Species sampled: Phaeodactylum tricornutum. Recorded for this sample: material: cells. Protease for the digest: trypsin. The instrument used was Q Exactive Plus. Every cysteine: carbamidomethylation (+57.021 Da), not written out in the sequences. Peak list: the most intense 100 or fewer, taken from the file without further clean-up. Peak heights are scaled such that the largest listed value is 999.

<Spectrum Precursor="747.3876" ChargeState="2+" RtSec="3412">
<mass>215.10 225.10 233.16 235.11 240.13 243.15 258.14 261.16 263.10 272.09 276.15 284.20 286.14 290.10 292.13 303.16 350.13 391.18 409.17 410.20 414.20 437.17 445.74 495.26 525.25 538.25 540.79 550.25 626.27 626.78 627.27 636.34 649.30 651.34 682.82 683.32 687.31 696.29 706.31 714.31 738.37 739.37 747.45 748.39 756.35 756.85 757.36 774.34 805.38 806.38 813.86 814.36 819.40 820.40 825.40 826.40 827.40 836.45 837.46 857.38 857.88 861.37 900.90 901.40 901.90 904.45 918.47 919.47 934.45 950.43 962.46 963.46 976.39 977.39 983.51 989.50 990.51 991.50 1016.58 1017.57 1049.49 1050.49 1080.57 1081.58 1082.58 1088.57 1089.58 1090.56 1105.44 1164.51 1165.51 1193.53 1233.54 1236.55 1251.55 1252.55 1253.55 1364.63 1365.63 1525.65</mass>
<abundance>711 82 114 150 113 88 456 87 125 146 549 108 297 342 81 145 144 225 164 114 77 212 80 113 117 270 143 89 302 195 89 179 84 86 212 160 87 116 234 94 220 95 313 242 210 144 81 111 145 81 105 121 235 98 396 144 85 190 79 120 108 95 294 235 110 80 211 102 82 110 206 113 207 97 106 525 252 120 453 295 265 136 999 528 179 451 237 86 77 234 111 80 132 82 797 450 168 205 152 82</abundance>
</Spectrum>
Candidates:
* DVAQPFSLGM[Oxidation]TALK | 0.99
Mods: oxidation on M10; Molecular formula: C66H108N16O21S; Precursor error: +0.7 ppm; Explained intensity: 23%; Bonds covered: 6 of 13; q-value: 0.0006; Protein: Mesencephalic astrocyte-derived neurotrophic factor homolog (PHATRDRAFT_32237, B7FQL4); Position in protein: 174-187; Observed mass: 1492.761 Da; Order not fixed by the main ion series: D1-V2, S7-L8, G9-K14
Labelled peaks:
636.34,y6+
836.45,y8+
983.51,y9+
1080.57,y10+
540.79,y10++
215.10,b2+
286.14,b3+
414.20,b4+
1016.58,y10-CH4SO+
258.14,a3+
649.30,int PFSLGM[Oxidation]
837.46,y8+ isotope
1081.58,y10+ isotope
1082.58,y10+ 2nd isotope
Likely co-fragmented peptide: GILGYQNKDVVSSDFISDSHSSIFDEK, 4+, precursor 747.61. Ions: y2+ 276.15, b3+ 284.20, y3+ 391.18, y4+ 538.25, y6+ 738.37, y7+ 825.40, y8+ 962.46, b9+ 989.50, y9+ 1049.49, b10+ 1088.57, y10+ 1164.51, y11+ 1251.55, y12+ 1364.63